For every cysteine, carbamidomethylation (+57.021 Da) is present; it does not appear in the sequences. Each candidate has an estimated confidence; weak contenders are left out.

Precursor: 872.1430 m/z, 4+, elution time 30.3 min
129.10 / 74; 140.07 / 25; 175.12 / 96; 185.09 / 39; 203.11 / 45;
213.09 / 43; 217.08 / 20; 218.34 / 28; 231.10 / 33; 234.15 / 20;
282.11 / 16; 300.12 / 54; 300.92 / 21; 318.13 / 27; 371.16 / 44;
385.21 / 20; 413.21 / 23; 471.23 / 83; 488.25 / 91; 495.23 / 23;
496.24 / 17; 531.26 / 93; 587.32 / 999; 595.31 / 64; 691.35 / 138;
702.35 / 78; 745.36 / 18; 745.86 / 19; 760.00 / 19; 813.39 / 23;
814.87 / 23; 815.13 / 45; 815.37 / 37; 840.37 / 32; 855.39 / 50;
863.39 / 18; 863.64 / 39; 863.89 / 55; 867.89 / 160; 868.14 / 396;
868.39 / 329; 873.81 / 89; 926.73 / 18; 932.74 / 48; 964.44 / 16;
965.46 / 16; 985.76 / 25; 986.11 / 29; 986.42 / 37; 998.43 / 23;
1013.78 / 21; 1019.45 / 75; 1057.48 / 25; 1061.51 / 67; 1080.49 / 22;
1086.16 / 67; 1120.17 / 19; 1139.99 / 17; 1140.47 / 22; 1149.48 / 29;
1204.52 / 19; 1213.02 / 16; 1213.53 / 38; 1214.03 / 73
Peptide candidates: {"ETSITYNREDTCETCHGNGAKPGTDPVTCSK": "90%"}
Modifications: only the fixed ones | Chemical formula: C139H221N43O56S3 | Theoretical neutral mass: 3484.4929 Da | Precursor error: +14.3 ppm | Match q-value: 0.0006 | Protein match: Chaperone protein DnaJ (dnaJ, A0AAW9K179) | Protein positions: 143-173 | Species: Carnobacterium maltaromaticum | Measured neutral mass: 3484.543 Da | Order not fixed by the main ion series: E1-T2, I4-R8, E9-C15, H16-A20, G23-D25, P26-V27, T28-C29, S30-K31
Annotated peaks: 234.15 = y2 | 495.23 = y4 | 691.35 = y6 | 964.44 = y9 | 1061.51 = y10 | 531.26 = y10++ | 595.31 = y11++ | 813.39 = y16++ | 231.10 = b2 | 318.13 = b3 | 965.46 = b8 | 1213.02 = b21++ | 129.10 = y1-H2O | 213.09 = b2-H2O | 300.12 = b3-H2O | 413.21 = b4-H2O | 1139.99 = b20-H2O++ | 1140.47 = b20-NH3++ | 1204.52 = b21-NH3++ | 203.11 = a2 | 867.89 = precursor-NH3++++ | 868.14 = precursor-NH3++++ M+1 | 868.39 = precursor-NH3++++ M+2 | 1213.53 = b21++ M+1 | 1214.03 = b21++ M+2

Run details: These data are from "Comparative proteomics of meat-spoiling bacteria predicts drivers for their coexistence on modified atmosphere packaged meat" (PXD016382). Digested with trypsin. Peptides were fragmented with HCD and the spectra were recorded on Q Exactive HF-X.